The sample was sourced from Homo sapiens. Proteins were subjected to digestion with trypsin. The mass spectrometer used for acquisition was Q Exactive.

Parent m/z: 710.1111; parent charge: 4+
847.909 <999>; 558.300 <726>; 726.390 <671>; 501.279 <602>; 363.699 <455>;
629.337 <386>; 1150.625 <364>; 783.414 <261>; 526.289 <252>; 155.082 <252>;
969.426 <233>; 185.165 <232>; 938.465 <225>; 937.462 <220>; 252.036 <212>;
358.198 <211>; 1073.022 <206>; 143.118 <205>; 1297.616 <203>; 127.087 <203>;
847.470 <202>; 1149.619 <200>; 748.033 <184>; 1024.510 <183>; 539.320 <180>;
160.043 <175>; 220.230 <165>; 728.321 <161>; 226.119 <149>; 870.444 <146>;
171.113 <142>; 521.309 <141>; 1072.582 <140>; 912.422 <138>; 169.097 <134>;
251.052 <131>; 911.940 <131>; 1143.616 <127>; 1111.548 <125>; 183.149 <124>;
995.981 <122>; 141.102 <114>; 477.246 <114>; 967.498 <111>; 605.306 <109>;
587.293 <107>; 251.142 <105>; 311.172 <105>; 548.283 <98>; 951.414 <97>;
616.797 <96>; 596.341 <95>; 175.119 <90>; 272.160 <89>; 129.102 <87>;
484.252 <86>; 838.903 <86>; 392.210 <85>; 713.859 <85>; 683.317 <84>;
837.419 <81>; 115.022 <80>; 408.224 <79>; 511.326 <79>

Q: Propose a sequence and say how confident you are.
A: GLTGPIGPPGPAGAPGDKGESGPSGPAGPTGAR 99%

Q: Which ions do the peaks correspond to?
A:
- y1 +R, 175.119
- y5, 501.279
- y5^2, 251.142
- y6 +G, 558.300
- y7 +A, 629.337
- y8 +P, 726.390
- y8^2, 363.699
- y9 +G, 783.414
- y9^2, 392.210
- y10 +S, 870.444
- y11 +P, 967.498
- y11^2, 484.252
- y12 +G, 1024.510
- y13 +S, 1111.548
- y15 +GE, 1297.616
- y19^2, 847.909
- y21^2 +GA, 911.940
- y23^2 +PA, 995.981
- y25^2 +PG, 1073.022
- y26^3 +P, 748.033
- b2 +GL, 171.113
- b3 +T, 272.160
- b6 +GPI, 539.320
- b7 +G, 596.341
- b10 +PPG, 847.470
- b13 +PAG, 1072.582
- b14 +A, 1143.616
- y19-H2O^2, 838.903
- b4-H2O, 311.172
- b5-H2O, 408.224
- b6-H2O, 521.309
- a2, 143.118
- a6, 511.326
- internal-GP-CO, 127.087
- internal-PA-CO, 141.102
- internal-GP, 155.082
- internal-PA, 169.097
- internal-GPA, 226.119
- internal-PPGPAG, 477.246

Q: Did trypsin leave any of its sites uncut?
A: The count is 1, after K18.

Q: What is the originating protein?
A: Collagen alpha-1(I) chain (COL1A1, P02452), residues 764 to 796.